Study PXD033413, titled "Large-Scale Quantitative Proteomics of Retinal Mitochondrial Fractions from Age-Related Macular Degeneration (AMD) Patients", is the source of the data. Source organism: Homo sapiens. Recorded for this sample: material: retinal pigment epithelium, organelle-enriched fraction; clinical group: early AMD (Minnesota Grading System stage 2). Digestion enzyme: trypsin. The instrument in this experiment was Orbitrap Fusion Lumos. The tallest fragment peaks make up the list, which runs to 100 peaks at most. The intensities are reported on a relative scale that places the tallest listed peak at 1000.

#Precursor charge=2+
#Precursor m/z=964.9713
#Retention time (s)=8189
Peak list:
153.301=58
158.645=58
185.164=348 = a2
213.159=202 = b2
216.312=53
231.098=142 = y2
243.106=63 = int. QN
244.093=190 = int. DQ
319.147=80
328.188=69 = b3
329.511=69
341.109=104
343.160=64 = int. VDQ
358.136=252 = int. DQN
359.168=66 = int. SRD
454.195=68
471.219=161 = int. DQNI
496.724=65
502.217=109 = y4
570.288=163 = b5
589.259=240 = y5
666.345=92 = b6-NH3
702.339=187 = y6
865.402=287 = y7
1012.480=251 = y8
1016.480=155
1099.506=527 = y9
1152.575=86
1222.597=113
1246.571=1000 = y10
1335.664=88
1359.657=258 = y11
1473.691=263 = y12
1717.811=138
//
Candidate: LVDQNIFSFYLSRDPD, very strong
Modifications: none; Elemental formula: C88H129N21O28; Matched intensity: 81%; Backbone bonds with an ion: 12 of 15; Organism: Homo sapiens; Neutral mass: 1927.928 Da